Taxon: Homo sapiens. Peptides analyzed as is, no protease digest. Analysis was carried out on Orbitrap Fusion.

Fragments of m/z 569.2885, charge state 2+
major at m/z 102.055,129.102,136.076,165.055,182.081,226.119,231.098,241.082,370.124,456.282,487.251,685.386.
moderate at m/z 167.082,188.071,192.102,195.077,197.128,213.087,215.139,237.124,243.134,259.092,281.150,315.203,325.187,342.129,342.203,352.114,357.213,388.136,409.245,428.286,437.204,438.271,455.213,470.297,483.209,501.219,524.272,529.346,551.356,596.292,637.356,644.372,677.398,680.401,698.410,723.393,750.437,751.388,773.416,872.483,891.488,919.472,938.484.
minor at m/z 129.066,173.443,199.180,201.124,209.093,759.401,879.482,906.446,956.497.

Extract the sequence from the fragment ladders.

The precursor ion at m/z 569.2885 carries charge 2+, so its neutral mass is 1136.562 Da.

From the C-terminus, the y series, with water plus one proton (19.018) as its origin:
y1 182.081: +163.063 = Y
y2 281.150: +99.069 = V
y3 409.245: +128.095 = K
y4 524.272: +115.027 = D
y5 637.356: +113.084 = L/I
y6 750.437: +113.081 = L/I
y7 879.482: +129.045 = E
Delta (MH+ - last y): 258.09 = a mass that would fit E + E

Series: b; read from: N-terminus; start: a proton (1.007):
b2 259.092: +258.085 = a mass that would fit E + E
b3 388.136: +129.044 = E
b4 501.219: +113.083 = L/I
b? 956.497: +455.278 = a gap, not read here
Between the last b ion and the whole peptide (MH+ - H2O): 163.06 = Y

Together the steps give {258.085}ELLDKVY, with each open stretch written as its mass. L stands for leucine or isoleucine, which have the same mass.

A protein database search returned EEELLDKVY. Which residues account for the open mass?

EE accounts for the 258.085 gap (calc. 258.085).
Its calculated mass is 1136.560 Da, and the precursor gives 1136.562.

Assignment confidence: very high, 99%
Peak identities: b2-H2O at 241.082, int LDKV at 456.282, b3-H2O at 370.124, imm(Y) at 136.076, a2 at 231.098, y1 at 182.081, a1 at 102.055, b4-H2O at 483.209, y4 at 524.272, b2 at 259.092, y5 at 637.356, int LDK at 357.213, y3 at 409.245, b3 at 388.136, b8-H2O at 938.484, b5-H2O at 596.292, y6 at 750.437, int LLD at 342.203, y2 at 281.150, b4 at 501.219, int LLDK at 470.297, y7 at 879.482, b8 at 956.497